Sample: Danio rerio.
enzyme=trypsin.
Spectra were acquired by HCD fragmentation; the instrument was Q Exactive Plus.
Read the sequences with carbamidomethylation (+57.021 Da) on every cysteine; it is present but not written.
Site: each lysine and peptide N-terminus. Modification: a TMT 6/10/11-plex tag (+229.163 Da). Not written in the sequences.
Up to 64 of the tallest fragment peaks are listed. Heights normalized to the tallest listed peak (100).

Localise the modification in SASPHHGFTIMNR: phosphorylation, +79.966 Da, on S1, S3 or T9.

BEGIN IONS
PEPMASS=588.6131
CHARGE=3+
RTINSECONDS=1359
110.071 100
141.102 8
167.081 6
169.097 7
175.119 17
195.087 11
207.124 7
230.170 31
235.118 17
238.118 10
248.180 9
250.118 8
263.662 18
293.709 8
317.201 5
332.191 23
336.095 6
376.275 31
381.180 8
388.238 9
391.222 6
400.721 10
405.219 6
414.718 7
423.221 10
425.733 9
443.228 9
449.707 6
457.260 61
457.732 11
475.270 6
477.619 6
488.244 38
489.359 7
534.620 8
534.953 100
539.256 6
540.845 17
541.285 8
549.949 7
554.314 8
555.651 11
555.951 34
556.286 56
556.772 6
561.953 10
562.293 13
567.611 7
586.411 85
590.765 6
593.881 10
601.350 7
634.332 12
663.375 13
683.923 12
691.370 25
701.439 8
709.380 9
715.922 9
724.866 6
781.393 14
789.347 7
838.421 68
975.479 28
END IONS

S3 carries the modification: SAS(ph)PHHGFTIMNR. b1 at 317.201 and b2 at 388.238 can be explained by S3 but not by S1. What is seen for y8 2+ at 488.244, y7 at 838.421 and y8 at 975.479 fits S3 and does not fit T9.

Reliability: 0.99
Peak identities:
mz,ion
175.12,y1
634.33,y5
781.39,y6
838.42,y7
975.48,y8
488.24,y8 2+
556.77,y9 2+
317.20,b1
388.24,b2
789.35,b5
457.26,b3-H3PO4
554.31,b4-H3PO4
691.37,b5-H3PO4
414.72,b6-H3PO4 2+
443.23,b7-H3PO4 2+
555.95,p-H3PO4 3+
336.10,internal AS(ph)P
110.07,imm. H
230.17,whole tag
556.29,p-H3PO4 3+ 13C